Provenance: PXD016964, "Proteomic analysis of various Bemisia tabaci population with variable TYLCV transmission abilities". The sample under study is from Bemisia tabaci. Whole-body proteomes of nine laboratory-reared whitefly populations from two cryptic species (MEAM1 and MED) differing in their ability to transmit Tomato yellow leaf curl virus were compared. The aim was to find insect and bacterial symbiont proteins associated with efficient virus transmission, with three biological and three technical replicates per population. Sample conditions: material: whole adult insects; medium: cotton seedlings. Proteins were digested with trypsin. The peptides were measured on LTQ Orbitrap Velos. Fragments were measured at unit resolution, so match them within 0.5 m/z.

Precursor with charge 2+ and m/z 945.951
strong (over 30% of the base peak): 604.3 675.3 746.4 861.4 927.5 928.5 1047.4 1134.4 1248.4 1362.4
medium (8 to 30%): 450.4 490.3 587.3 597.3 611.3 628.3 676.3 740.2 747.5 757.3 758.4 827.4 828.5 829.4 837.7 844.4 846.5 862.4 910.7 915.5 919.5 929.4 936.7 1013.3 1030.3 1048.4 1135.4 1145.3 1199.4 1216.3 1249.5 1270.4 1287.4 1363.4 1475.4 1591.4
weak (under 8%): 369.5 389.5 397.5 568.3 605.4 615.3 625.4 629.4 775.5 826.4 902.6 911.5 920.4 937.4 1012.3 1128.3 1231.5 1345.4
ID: AQTDLNNSWDAANTLTR, very high
PTMs: none; Monoisotopic mass: 1889.8868 Da; Matched intensity: 65%; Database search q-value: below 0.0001; Source protein: Uncharacterized protein (BEMITA_LOCUS5757, A0A9P0F2X0); Residues: 115-131; Species: Bemisia tabaci; Measured neutral mass: 1889.887 Da
Peak identities: 490.3 y4, 604.3 y5, 675.3 y6, 746.4 y7, 861.4 y8, 1047.4 y9, 1134.4 y10, 1248.4 y11, 1362.4 y12, 1475.4 y13, 846.5 y15^2, 910.7 y16^2, 757.3 b7, 844.4 b8, 1030.3 b9, 1145.3 b10, 1216.3 b11, 1287.4 b12, 587.3 y5-NH3, 1231.5 y11-NH3, 1345.4 y12-NH3, 740.2 b7-NH3, 826.4 b8-H2O, 827.4 b8-NH3, 1012.3 b9-H2O, 1013.3 b9-NH3, 1128.3 b10-NH3, 1199.4 b11-NH3, 1270.4 b12-NH3, 615.3 a6, 936.7 prec-H2O^2, 605.4 y5+i, 676.3 y6+i, 747.5 y7+i, 862.4 y8+i, 1048.4 y9+i, 1135.4 y10+i, 1249.5 y11+i, 1363.4 y12+i